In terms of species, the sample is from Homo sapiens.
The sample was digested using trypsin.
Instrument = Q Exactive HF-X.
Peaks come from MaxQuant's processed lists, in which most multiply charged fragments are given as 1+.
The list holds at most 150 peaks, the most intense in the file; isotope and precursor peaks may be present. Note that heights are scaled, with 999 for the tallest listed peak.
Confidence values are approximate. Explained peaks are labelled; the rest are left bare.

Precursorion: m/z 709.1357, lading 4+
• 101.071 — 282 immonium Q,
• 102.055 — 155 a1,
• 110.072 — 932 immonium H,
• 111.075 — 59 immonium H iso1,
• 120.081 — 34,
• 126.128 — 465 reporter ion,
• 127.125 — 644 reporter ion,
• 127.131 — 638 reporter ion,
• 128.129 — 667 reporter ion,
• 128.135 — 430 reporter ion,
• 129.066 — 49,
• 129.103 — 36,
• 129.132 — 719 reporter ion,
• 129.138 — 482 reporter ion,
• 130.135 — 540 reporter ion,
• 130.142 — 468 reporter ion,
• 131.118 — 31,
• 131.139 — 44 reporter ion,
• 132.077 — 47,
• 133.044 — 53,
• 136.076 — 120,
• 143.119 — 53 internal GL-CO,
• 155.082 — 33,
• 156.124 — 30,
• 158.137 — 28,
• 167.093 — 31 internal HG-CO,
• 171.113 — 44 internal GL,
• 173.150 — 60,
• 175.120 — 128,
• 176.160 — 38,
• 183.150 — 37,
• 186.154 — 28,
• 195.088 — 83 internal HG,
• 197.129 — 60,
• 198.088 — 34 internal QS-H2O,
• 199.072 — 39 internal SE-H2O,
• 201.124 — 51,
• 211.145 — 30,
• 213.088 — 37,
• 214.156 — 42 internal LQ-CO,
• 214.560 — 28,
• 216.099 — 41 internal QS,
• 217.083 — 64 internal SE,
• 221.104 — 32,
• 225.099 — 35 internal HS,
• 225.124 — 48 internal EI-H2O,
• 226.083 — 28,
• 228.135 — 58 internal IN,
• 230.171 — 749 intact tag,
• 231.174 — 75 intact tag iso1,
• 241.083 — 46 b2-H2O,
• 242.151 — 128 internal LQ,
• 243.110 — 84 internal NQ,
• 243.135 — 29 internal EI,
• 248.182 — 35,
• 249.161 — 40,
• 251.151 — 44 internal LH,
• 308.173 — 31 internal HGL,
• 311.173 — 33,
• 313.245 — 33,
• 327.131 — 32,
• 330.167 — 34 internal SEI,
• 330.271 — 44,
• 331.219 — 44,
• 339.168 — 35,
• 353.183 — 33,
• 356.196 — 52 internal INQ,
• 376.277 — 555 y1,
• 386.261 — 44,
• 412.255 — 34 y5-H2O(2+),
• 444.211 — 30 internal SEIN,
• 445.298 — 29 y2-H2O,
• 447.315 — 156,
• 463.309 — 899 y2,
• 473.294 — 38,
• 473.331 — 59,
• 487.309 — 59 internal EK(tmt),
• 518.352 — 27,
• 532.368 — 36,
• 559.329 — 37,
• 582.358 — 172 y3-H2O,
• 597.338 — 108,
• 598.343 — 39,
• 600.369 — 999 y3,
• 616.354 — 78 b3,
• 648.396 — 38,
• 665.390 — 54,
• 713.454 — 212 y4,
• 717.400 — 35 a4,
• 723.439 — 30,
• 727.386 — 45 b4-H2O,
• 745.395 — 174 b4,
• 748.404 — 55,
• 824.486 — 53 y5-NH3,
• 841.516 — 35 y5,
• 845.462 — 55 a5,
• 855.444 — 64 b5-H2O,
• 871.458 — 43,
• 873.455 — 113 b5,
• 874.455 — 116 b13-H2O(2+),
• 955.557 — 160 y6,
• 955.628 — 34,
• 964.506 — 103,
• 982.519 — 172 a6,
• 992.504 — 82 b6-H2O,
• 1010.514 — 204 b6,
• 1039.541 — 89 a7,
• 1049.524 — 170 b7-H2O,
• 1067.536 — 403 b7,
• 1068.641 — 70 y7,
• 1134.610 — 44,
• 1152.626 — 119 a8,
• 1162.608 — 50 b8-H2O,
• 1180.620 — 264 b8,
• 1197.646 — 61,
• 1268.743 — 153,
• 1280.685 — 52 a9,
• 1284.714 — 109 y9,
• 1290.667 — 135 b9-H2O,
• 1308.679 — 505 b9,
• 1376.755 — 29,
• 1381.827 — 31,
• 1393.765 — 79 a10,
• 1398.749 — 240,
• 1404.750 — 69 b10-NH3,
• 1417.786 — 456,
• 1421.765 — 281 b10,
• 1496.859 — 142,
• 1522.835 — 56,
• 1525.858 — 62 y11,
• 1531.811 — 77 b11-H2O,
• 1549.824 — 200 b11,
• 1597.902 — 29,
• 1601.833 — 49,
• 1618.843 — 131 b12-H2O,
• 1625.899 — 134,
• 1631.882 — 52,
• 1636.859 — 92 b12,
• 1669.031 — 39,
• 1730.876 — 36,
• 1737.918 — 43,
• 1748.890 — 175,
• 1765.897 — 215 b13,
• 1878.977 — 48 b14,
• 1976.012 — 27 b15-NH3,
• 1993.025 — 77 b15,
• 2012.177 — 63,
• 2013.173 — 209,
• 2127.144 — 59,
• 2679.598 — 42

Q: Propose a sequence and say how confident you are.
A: EEK(tmt)EQHGLQLQSEINQLHSK(tmt) 0.99

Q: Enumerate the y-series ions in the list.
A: y1, y2, y3, y4, y5, y6, y7, y9 and y11.

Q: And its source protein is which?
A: Early endosome antigen 1 (EEA1, Q15075), residues 403 to 422.

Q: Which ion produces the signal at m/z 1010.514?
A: The annotation at m/z 1010.514 is b6, which stands for the first 6 residues (EEKEQH), charge 1+.

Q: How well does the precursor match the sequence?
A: With a calculated m/z of 709.1357, the error comes to 0.0 ppm.